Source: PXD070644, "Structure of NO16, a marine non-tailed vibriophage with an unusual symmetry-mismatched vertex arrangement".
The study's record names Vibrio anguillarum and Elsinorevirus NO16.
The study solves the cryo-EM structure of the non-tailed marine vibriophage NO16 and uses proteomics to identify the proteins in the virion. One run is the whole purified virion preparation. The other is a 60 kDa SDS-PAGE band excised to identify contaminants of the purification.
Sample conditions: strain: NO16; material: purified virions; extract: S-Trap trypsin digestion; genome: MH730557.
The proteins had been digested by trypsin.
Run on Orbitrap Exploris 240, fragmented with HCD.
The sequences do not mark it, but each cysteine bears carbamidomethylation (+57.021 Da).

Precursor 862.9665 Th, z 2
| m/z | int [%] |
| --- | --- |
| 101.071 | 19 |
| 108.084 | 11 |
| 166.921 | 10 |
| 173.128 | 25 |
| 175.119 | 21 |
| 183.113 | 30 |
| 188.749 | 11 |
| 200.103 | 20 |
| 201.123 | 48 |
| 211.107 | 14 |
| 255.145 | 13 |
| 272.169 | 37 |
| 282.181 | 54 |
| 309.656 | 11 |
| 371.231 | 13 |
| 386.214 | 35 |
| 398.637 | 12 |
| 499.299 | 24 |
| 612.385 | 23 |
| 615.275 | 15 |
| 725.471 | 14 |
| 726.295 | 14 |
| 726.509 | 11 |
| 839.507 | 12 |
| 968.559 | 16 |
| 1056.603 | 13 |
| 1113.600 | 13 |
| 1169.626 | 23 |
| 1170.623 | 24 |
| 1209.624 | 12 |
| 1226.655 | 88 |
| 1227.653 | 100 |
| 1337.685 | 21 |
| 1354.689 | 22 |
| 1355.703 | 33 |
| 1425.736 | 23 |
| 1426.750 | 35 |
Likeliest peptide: VTVAQGGGSENLLINPR
Certainty: very high
Other possibilities: n/a
PTMs: none | Molecular formula: C73H125N23O25 | Precursor error: -1.9 ppm | Explained intensity: 85% | Bonds covered: 12 of 16 | Precursor neutral mass: 1723.918 Da | Cleavage: one end was not made by the enzyme | Order not shown by the fragments: V1-T2, Q5-G6, G7-S9
Ions assigned:
b13+i: 1227.653
b13: 1226.655
b3-H2O: 282.181
b2: 201.123
y2: 272.169
y14+i: 1426.750
y3: 386.214
y13+i: 1355.703
b2-H2O: 183.113
a2: 173.128
y11+i: 1170.623
y4: 499.299
y11: 1169.626
y5: 612.385
y14: 1425.736
y13: 1354.689
y13-NH3: 1337.685
y1: 175.119
int. AQ: 200.103
imm Q: 101.071
y8: 968.559
y6: 725.471
y2-NH3: 255.145
b4: 371.231
y7: 839.507
b13-NH3: 1209.624